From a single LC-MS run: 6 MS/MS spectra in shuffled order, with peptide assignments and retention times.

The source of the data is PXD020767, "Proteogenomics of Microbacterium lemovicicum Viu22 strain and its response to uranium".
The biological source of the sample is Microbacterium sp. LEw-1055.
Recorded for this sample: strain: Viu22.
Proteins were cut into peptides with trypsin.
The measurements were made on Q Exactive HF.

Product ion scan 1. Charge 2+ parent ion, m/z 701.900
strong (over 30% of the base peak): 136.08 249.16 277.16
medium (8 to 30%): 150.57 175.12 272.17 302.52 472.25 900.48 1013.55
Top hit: LYLLSLLDEAPR (85%); LYILSLLDEAPR (10%)
These differ only by I and L, which have the same mass.
Peak assignments, assuming the first: 136.08 [Imm-Y]; 175.12 [y1]; 249.16 [a2]; 272.17 [y2]; 277.16 [b2]; 472.25 [y4]; 900.48 [y8]; 1013.55 [y9]
Retention time: 114.3 min

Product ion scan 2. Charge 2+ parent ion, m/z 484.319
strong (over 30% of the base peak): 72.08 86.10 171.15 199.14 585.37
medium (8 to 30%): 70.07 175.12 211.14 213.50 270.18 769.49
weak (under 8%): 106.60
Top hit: VVALPLVTR (99%)
Peak assignments: 70.07 [Imm-P]; 72.08 [Imm-V]; 86.10 [Imm-L/I]; 171.15 [a2]; 175.12 [y1]; 199.14 [b2]; 211.14 [LP internal]; 270.18 [b3]; 585.37 [y5]; 769.49 [y7]
Retention time: 67.2 min

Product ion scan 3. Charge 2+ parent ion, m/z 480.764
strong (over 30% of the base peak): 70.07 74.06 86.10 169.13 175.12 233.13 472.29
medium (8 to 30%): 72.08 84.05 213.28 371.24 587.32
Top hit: M[+15.9949]LLDTPVR (99%)
Peak assignments: 70.07 [Imm-P]; 72.08 [Imm-V]; 74.06 [Imm-T]; 86.10 [Imm-L/I]; 175.12 [y1]; 233.13 [a2]; 371.24 [y3]; 472.29 [y4]; 587.32 [y5]
Retention time: 44.0 min

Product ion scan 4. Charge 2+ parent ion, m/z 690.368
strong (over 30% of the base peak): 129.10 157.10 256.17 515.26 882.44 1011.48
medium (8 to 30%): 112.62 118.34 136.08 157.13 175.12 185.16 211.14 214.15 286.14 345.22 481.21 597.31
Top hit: GVVIEGVEHDLGR (99%)
Peak assignments: 129.10 [a2]; 157.10 [b2]; 175.12 [y1]; 256.17 [b3]; 286.14 [EGV internal]; 345.22 [y3]; 597.31 [y5]; 882.44 [y8]; 1011.48 [y9]
Retention time: 55.8 min

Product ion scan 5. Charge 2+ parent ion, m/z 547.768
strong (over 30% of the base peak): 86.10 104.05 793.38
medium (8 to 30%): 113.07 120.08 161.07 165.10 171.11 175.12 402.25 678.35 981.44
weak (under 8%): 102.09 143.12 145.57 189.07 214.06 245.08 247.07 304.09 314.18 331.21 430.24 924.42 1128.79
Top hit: LGMDEFAGVR (99%)
Peak assignments: 86.10 [Imm-L/I]; 104.05 [Imm-M]; 120.08 [Imm-F]; 143.12 [a2]; 161.07 [GM-CO internal]; 171.11 [b2]; 175.12 [y1]; 189.07 [GM internal]; 245.08 [DE internal]; 247.07 [MD internal]; 304.09 [GMD internal]; 314.18 [y3-NH3]; 331.21 [y3]; 402.25 [y4]; 678.35 [y6]; 793.38 [y7]; 924.42 [y8]; 981.44 [y9]
Retention time: 65.9 min

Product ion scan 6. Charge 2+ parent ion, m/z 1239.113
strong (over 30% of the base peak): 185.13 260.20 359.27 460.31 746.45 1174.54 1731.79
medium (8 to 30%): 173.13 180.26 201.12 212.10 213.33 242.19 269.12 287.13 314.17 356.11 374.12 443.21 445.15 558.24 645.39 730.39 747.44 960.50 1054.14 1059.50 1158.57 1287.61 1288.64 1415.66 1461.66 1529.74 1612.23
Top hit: LAEEDPTFRVEQNSDTGQTVIK (99%)
Peak assignments: 173.13 [TV-CO internal]; 185.13 [b2]; 201.12 [TV internal]; 242.19 [y2-H2O]; 260.20 [y2]; 269.12 [TGQ-H2O internal]; 287.13 [TGQ internal]; 314.17 [b3]; 356.11 [EED-H2O internal]; 359.27 [y3]; 374.12 [EED internal]; 443.21 [b4]; 445.15 [AEED internal]; 460.31 [y4]; 558.24 [b5]; 645.39 [y6]; 730.39 [PTFRVE internal]; 746.45 [y7]; 960.50 [y17++]; 1059.50 [b9]; 1158.57 [b10]; 1287.61 [b11]; 1415.66 [b12]; 1529.74 [b13]; 1731.79 [b15]
Retention time: 56.2 min